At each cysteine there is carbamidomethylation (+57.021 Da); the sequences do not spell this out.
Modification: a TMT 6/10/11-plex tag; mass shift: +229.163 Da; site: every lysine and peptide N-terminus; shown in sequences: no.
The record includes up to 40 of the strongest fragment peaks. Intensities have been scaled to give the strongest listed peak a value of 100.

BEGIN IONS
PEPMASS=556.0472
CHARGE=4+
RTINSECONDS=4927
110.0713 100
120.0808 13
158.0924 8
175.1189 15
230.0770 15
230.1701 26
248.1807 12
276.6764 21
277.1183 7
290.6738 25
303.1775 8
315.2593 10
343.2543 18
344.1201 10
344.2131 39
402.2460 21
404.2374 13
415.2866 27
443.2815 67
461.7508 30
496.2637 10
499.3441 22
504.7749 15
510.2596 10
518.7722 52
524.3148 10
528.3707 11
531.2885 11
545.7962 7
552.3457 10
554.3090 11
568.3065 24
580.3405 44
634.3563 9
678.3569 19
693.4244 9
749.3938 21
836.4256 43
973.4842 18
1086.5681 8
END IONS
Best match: NVHINDNVLHSAFEVGAR (99%)
Formula: C94[13C]4H154N29[15N]O29 | Calculated monoisotopic mass: 2220.1603 Da | Explained intensity: 82% | Bonds covered: 16 of 17 | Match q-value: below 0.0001 | Source protein: GDP-L-fucose synthase (Gfus, P23591) | Location: 90-107 | Organism: Mus musculus | Observed mass: 2220.160 Da
Labelled peaks: 175.1189 y1+, 303.1775 y3+, 402.2460 y4+, 531.2885 y5+, 678.3569 y6+, 749.3938 y7+, 836.4256 y8+, 973.4842 y9+, 1086.5681 y10+, 510.2596 y14+++, 344.2131 b1+, 443.2815 b2+, 580.3405 b3+, 290.6738 b3++, 693.4244 b4+, 404.2374 b5++, 461.7508 b6++, 518.7722 b7++, 568.3065 b8++, 158.0924 y1-NH3+, 415.2866 a2+, 552.3457 a3+, 230.0770 int. ND, 277.1183 int. FE, 344.1201 int. NDN, 110.0713 H immonium, 120.0808 F immonium, 230.1701 tag ion

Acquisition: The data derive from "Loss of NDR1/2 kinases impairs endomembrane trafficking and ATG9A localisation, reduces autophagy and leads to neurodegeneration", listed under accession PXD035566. The specimen is from Mus musculus. Sample details: strain: C57BL/6J background; material: hippocampus; time: postnatal day 20; extract: total proteome (phospho-enrichment flow-through), high-pH reversed-phase fraction; tmt mix: 5 control and 5 Ndr1/2 double knockout hippocampi; fraction: high-pH fraction 4. Digestion enzyme: trypsin. Acquired on Orbitrap Eclipse with HCD.